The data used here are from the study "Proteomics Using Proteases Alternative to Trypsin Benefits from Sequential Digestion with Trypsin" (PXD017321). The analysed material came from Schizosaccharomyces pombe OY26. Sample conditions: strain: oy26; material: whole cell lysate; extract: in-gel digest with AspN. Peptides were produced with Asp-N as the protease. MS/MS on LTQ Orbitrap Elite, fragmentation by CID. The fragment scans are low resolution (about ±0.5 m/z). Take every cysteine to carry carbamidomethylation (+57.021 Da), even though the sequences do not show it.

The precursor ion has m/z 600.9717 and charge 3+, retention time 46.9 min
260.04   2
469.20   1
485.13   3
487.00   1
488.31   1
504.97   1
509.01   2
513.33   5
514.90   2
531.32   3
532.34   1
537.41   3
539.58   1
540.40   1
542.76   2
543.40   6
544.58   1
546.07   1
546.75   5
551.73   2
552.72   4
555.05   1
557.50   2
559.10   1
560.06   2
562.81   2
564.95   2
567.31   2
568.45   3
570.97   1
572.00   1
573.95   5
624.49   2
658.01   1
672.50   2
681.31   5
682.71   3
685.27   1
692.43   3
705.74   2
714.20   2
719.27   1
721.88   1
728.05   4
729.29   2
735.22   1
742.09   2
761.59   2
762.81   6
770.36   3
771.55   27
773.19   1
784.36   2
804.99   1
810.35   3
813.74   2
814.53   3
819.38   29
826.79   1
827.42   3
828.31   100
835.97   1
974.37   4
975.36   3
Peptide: DGGEQHVNHPKAIASLQ 0.99
PTMs: none | Chemical formula: C76H121N25O26 | Share of listed intensity explained: 52% | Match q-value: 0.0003 | Source protein: Glutamate synthase [NADH] (glt1, Q9C102) | Residues: 871-887 | Observed mass: 1799.893 Da | Residues whose order the peaks leave open: D1-H9, P10-A12
Interpreted peaks: 260.04 [y2], 513.33 [y5-H2O], 531.32 [y5], 532.34 [y5 iso1], 692.43 [b13++], 728.05 [b14++], 771.55 [b15++], 827.42 [y8], 828.31 [b16++], 974.37 [b9], 975.36 [b9 iso1]